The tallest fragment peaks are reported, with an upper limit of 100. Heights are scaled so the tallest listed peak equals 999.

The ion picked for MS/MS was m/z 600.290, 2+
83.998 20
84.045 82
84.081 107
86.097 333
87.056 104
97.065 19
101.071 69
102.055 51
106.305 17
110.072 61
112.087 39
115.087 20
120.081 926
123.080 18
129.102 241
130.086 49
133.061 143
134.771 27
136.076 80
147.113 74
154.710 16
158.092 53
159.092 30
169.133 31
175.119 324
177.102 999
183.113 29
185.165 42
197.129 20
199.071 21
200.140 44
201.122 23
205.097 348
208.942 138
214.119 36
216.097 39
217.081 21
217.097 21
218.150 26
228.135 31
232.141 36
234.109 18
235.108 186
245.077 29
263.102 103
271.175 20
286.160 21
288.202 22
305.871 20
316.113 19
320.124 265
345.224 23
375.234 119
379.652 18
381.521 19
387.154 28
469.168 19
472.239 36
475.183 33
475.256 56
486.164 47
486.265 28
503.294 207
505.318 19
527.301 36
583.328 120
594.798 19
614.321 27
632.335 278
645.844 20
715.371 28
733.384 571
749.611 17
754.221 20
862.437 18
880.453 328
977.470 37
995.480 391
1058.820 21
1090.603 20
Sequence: GFDFTEQSIR
P(correct): 99%
Modifications: none
Molecular formula: C53H78N14O18
Monoisotopic mass: 1198.5619 Da
Matched intensity: 73%
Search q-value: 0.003
Neutral mass: 1198.565 Da
Order not shown by the fragments: G1-F2
Assigned peaks: 84.045 -> immonium E-H2O, 86.097 -> immonium L/I, 101.071 -> immonium Q, 102.055 -> immonium E, 112.087 -> immonium R-NH3, 120.081 -> immonium F, 158.092 -> y1-NH3, 175.119 -> y1, 177.102 -> a2, 183.113 -> int SI-H2O, 201.122 -> int SI, 205.097 -> b2, 216.097 -> int QS, 235.108 -> int FD-CO, 263.102 -> int FD, 271.175 -> y2-NH3, 288.202 -> y2, 320.124 -> b3, 375.234 -> y3, 486.265 -> y4-NH3, 503.294 -> y4, 614.321 -> y5-H2O, 632.335 -> y5, 715.371 -> y6-H2O, 733.384 -> y6, 862.437 -> y7-H2O, 880.453 -> y7, 977.470 -> y8-H2O, 995.480 -> y8

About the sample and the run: The sample was taken from Spodoptera frugiperda. Sample details: extract: in-gel tryptic digest. Enzyme used for proteolysis: trypsin. Mass spectrometer used: Q Exactive HF. Fragments with a clear isotope pattern were recalculated as singly charged ions.